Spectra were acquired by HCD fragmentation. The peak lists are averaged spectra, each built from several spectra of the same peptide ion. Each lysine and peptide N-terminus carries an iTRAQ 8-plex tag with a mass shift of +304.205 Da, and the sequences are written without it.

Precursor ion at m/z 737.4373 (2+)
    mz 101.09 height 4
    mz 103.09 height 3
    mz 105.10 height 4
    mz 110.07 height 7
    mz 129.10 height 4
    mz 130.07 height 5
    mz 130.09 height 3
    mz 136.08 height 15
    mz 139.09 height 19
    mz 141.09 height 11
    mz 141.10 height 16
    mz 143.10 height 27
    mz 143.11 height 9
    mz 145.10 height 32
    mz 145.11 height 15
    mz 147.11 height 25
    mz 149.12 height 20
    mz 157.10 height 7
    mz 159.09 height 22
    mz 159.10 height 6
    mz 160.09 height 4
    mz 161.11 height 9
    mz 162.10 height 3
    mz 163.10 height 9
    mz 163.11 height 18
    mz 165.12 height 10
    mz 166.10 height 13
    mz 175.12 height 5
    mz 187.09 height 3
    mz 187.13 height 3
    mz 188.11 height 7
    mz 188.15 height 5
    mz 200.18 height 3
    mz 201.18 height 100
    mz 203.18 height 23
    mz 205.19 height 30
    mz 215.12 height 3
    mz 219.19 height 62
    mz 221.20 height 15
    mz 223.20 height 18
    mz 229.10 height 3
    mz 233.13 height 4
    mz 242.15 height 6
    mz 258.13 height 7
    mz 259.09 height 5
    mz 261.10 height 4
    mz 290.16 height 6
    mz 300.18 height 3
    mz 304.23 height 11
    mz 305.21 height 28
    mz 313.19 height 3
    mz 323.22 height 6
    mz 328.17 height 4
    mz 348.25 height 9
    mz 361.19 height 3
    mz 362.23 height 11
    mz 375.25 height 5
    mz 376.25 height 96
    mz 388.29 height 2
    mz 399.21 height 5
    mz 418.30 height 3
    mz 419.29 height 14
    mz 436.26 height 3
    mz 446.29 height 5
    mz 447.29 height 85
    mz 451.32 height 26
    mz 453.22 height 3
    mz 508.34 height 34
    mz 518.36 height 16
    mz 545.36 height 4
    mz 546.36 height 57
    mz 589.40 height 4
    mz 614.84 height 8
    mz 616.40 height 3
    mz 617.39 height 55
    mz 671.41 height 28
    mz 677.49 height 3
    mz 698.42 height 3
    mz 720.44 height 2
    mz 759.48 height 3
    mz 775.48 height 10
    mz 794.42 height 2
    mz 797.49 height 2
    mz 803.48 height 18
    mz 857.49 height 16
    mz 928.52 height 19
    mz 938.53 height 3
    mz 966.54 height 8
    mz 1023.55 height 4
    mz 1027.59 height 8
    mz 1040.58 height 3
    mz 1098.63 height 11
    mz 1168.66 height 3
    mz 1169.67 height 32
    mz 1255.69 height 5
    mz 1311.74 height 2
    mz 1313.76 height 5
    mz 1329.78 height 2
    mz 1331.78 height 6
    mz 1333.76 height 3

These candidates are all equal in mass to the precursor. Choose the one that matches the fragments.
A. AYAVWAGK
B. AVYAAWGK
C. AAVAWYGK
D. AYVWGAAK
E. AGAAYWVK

Select C (AAVAWYGK). Matching the b and y ions to the spectrum gives 6 for A, 6 for B, 14 for C, 4 for D and 4 for E.

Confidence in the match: confident
Ions assigned: imm. Y at 136.08 | imm. W at 159.09 | internal AVA at 242.15 | internal AW at 258.13 | whole tag at 305.21 | a1 at 348.25 | b1 at 376.25 | a2 at 419.29 | b2 at 447.29 | y1 at 451.32 | y2 at 508.34 | a3 at 518.36 | b3 at 546.36 | a4 at 589.40 | b4 at 617.39 | y3 at 671.41 | a5 at 775.48 | b5 at 803.48 | y4 at 857.49 | y5 at 928.52 | a6 at 938.53 | b6 at 966.54 | b7 at 1023.55 | y6 at 1027.59 | y7 at 1098.63